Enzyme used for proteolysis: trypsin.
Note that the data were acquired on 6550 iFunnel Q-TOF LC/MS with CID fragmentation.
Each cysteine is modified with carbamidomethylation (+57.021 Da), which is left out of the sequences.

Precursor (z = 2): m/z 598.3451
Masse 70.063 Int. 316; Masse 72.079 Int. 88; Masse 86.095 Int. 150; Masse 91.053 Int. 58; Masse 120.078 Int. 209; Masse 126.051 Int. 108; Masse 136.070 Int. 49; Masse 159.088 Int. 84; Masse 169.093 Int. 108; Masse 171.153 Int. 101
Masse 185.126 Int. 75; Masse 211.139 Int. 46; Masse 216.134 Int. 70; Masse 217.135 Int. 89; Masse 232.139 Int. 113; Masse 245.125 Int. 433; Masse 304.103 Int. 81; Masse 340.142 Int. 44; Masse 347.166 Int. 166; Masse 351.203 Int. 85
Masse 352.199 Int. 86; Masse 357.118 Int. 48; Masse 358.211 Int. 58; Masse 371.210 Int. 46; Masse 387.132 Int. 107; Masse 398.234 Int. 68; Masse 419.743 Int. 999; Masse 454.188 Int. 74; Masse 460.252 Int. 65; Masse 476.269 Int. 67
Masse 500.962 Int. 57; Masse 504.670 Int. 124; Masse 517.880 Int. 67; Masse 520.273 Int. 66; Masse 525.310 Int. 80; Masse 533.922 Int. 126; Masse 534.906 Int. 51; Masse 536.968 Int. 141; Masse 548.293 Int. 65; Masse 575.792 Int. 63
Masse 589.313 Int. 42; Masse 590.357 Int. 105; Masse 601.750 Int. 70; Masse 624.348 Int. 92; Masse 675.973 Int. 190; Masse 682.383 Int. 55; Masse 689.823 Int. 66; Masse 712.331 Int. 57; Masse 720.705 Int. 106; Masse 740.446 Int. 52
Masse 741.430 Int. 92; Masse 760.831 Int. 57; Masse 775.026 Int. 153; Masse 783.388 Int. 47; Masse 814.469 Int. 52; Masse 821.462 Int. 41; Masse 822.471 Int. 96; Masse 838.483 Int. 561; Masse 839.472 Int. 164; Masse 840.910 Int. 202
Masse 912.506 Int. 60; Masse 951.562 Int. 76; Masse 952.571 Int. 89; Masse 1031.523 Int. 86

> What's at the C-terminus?
R, arginine.

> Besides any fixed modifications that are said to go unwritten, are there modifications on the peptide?
Yes, the peptide bears deamidation on N9.

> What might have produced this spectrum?
FPLPPAIIN(deam)GR
Match confidence: 0.98
Lower-ranked matches: -

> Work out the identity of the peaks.
ion	m/z
y8^2	419.74
y8	838.48
b2	245.13
imm(P)	70.06
imm(F)	120.08
y3	347.17
imm(L/I)	86.10
y2	232.14
y7	741.43
a2	217.14
y9+i	952.57
y9	951.56
internal AI	185.13
y4	460.25
b3	358.21
y7^2	371.21
y8-NH3	821.46